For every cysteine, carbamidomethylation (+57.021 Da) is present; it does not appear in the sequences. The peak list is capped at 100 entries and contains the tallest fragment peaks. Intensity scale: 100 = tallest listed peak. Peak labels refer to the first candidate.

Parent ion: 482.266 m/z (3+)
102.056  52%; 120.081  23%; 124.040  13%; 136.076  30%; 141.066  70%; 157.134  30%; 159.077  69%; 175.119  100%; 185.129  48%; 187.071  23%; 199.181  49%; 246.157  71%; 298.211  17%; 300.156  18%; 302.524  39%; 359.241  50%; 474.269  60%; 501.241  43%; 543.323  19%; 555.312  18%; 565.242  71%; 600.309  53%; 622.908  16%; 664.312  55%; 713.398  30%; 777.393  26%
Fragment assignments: y1 +R = 175.119, y4 +ENM[Oxidation] = 565.242, y5 +V = 664.312, y6 +L = 777.393, b2 +GE = 187.071, b3 +L = 300.156, b6 +ALA = 555.312, y4-CH4SO = 501.241, y5-CH4SO = 600.309, y6-CH4SO = 713.398, a2 = 159.077, internal LAL = 298.211, immonium E = 102.056
Best candidate: GELALAILVENM[Oxidation]R, probability 99%
Theoretical neutral mass: 1443.7756 Da; Explained intensity: 53%; Bond coverage: 7 of 12; Observed mass: 1443.776 Da

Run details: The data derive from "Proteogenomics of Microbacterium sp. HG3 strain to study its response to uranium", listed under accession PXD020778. Origin (species): Microbacterium sp. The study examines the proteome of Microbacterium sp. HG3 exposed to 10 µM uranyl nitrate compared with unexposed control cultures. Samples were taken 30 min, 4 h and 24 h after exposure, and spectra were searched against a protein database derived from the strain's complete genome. Experimental condition: strain: HG3. Enzymatic digestion was performed using trypsin. MS used: Q Exactive HF.